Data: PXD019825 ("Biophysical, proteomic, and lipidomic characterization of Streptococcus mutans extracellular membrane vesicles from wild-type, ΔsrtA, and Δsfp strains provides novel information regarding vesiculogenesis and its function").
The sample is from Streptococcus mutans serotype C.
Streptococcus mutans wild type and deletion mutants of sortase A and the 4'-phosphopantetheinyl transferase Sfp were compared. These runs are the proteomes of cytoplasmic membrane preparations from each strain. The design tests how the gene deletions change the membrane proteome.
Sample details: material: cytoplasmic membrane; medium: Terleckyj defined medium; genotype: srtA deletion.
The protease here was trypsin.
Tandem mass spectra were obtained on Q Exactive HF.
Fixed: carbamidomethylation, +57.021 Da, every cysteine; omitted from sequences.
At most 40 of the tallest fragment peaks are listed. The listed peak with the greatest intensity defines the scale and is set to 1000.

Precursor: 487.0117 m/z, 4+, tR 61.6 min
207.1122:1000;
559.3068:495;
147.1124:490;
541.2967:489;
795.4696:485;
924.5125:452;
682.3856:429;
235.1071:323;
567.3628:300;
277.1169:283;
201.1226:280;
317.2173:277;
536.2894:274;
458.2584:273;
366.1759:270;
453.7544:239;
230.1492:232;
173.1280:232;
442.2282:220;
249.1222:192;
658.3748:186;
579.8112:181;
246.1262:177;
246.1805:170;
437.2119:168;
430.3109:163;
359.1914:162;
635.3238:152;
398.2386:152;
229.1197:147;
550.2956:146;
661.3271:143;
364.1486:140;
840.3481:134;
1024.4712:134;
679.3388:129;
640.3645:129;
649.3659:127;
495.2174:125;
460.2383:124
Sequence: TKEVTVESFELDHIAVK (firm, 99%)
PTMs: none | Precursor mass error: -1.4 ppm | Matched intensity: 85% | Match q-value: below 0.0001 | Protein match: S-ribosylhomocysteine lyase (luxS, Q8DVK8) | Location: 2-18 | Protein's organism: Streptococcus mutans | Precursor neutral mass: 1944.018 Da | Residues whose order the peaks leave open: T1-K2, H13-I14
Identified fragments: y1 (147.1124), int VT-CO (173.1280), int VT (201.1226), int SF-CO (207.1122), int EV (229.1197), b2 (230.1492), int SF (235.1071), y2 (246.1805), int FE-CO (249.1222), int FE (277.1169), y3 (317.2173), b3 (359.1914), int ESF (364.1486), int LDH (366.1759), y7++ (398.2386), int DHIA (437.2119), y8-H2O++ (453.7544), b4 (458.2584), int ELDH (495.2174), y9++ (536.2894), b5-H2O (541.2967), b5 (559.3068), y5 (567.3628), y10++ (579.8112), y11-H2O++ (635.3238), b6-H2O (640.3645), b6 (658.3748), y6 (682.3856), y7 (795.4696), y8 (924.5125)